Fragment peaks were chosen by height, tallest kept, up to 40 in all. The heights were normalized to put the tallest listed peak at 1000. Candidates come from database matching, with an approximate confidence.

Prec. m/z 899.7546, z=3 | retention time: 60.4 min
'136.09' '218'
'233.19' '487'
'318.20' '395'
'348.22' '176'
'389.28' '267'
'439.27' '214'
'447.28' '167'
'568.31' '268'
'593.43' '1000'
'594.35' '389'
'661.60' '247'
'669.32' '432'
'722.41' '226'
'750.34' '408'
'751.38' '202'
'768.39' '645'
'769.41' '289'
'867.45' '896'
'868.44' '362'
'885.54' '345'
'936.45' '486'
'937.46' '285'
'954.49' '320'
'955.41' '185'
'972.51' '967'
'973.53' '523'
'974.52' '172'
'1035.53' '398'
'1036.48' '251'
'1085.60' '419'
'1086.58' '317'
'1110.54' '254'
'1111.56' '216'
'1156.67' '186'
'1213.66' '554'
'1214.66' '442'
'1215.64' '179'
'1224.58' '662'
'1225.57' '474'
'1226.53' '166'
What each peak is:
593.43 → y5
722.41 → y6 +E
885.54 → y7 +Y
972.51 → y8 +S
1085.60 → y9 +I
1156.67 → y10 +A
1213.66 → y11 +G
439.27 → b4
568.31 → b5 +E
669.32 → b6 +T
768.39 → b7 +V
867.45 → b8 +V
954.49 → b9 +S
1110.54 → b11 +VG
1224.58 → b12 +N
661.60 → b13^2 +P
750.34 → b7-H2O
936.45 → b9-H2O
1035.53 → b10-H2O
136.09 → imm. Y
594.35 → y5 M+1
751.38 → b7-H2O M+1
769.41 → b7 M+1
868.44 → b8 M+1
937.46 → b9-H2O M+1
955.41 → b9 M+1
973.53 → y8 M+1
1036.48 → b10-H2O M+1
1086.58 → y9 M+1
1111.56 → b11 M+1
1214.66 → y11 M+1
1225.57 → b12 M+1
Peptide call: C[+39.9949]SAHETVVSVGNPYGAISYEPSYVK (70%) or something unlisted (30%)

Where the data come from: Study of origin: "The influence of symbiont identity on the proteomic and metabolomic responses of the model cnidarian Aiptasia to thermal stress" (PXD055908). Sample source (organism): Exaiptasia diaphana. The study asks how the identity of the dinoflagellate symbiont (native Breviolum minutum versus non-native Symbiodinium microadriaticum or Durusdinium trenchii) shapes the host proteome and metabolome response of the anemone Aiptasia to heat stress. Inoculated anemones were kept at control temperature or ramped to 32 °C, with 5 replicate jars per symbiont and temperature, and the host fraction was analysed. Sample conditions: material: host tissue fraction (symbionts removed). The proteins were cleaved with trypsin. These are HCD spectra acquired on Orbitrap Fusion Lumos. Fragment masses are of low resolution, good to about 0.5 m/z.